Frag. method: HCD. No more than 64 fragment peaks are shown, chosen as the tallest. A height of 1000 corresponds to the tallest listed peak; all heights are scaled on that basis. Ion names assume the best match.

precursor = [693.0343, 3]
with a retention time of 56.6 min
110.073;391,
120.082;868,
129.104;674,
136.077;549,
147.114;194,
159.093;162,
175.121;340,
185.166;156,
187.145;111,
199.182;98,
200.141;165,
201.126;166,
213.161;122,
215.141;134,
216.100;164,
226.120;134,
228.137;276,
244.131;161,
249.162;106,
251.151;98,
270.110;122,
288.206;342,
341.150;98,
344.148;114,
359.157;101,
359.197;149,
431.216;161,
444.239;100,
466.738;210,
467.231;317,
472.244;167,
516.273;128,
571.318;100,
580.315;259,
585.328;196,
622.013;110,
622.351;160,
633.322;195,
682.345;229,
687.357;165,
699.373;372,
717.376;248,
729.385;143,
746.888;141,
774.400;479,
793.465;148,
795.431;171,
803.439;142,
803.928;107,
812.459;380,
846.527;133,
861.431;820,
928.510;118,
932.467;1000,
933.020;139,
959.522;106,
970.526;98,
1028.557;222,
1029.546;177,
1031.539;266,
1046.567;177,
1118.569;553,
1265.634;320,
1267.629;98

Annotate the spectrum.
| m/z | ion |
|---|---|
| 175.12 | y(1) |
| 467.23 | y(3) |
| 580.32 | y(4) |
| 717.38 | y(5) |
| 774.40 | y(6) |
| 861.43 | y(7) |
| 431.22 | y(7)^2 |
| 932.47 | y(8) |
| 466.74 | y(8)^2 |
| 1031.54 | y(9) |
| 516.27 | y(9)^2 |
| 1118.57 | y(10) |
| 1265.63 | y(11) |
| 633.32 | y(11)^2 |
| 746.89 | y(13)^2 |
| 803.44 | y(14)^2 |
| 244.13 | b(2) |
| 359.16 | b(3) |
| 472.24 | b(4) |
| 585.33 | b(5) |
| 699.37 | b(6) |
| 812.46 | b(7) |
| 959.52 | b(8) |
| 1046.57 | b(9) |
| 226.12 | b(2)-H2O |
| 341.15 | b(3)-H2O |
| 682.35 | b(6)-NH3 |
| 795.43 | b(7)-NH3 |
| 1028.56 | b(9)-H2O |
| 1029.55 | b(9)-NH3 |
| 687.36 | prec-NH3^3 |
| 200.14 | internal IN-CO |
| 216.10 | internal ASG |
| 228.14 | internal IN |
| 251.15 | internal HL |
| 344.15 | internal DDI |
| 110.07 | imm H |
| 120.08 | imm F |
| 136.08 | imm Y |

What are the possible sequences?
1. KDDIINIFSVASGHLYER, confident